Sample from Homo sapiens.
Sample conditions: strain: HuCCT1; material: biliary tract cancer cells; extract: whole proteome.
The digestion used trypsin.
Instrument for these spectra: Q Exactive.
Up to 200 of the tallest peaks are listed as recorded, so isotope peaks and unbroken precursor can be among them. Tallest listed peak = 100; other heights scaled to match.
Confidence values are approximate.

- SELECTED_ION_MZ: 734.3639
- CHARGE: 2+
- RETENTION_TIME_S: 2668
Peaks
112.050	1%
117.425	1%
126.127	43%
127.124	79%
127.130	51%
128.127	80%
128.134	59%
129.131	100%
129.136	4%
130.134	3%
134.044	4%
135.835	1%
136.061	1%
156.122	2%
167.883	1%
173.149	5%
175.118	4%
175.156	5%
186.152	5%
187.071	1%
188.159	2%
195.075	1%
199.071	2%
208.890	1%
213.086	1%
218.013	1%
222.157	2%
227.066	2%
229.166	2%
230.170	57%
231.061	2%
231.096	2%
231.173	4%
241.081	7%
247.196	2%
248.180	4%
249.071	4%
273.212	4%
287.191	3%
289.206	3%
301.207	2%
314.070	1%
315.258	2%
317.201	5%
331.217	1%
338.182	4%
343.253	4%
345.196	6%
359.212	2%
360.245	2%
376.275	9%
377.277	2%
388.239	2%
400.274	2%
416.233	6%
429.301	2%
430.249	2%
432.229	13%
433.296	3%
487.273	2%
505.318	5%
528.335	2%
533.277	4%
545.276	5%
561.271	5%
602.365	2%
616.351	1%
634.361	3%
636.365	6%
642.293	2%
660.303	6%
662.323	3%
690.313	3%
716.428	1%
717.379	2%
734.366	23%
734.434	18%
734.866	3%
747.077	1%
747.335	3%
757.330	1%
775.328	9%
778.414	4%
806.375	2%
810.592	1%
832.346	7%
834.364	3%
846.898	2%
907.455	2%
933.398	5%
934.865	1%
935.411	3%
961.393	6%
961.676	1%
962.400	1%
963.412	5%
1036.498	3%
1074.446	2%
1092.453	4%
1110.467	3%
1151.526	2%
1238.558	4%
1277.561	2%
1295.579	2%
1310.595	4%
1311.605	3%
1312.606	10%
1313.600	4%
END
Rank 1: [+229.1629]-SN[+0.9840]EEGSEEK[+229.1629]
Confidence in the match: secure, 99%
Modifications: a TMT 6/10/11-plex tag on the N-terminus, deamidation on N2 and a TMT 6/10/11-plex tag on K9
Chemical formula: C54[13C]8H100N12[15N]2O26
Theoretical neutral mass: 1466.7142 Da
Precursor mass error: -0.7 ppm
Backbone bonds with an ion: 8 of 8
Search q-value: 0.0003
Protein's organism: Homo sapiens
Measured neutral mass: 1466.713 Da
Fragment ions: 376.28 [y1], 505.32 [y2], 634.36 [y3], 778.41 [y5], 907.46 [y6], 1036.50 [y7], 1151.53 [y8], 317.20 [b1], 432.23 [b2], 561.27 [b3], 690.31 [b4], 747.34 [b5], 834.36 [b6], 963.41 [b7], 1092.45 [b8], 616.35 [y3-H2O], 1074.45 [b8-H2O], 289.21 [a1], 533.28 [a3], 662.32 [a4], 806.38 [a6], 935.41 [a7], 734.37 [precursor++], 230.17 [tag ion], 126.13 [tag reporter], 127.12 [tag reporter], 127.13 [tag reporter], 128.13 [tag reporter], 128.13 [tag reporter], 129.13 [tag reporter], 129.14 [tag reporter], 130.13 [tag reporter], 231.17 [tag ion 13C], 377.28 [y1 13C], 734.87 [precursor++ 13C]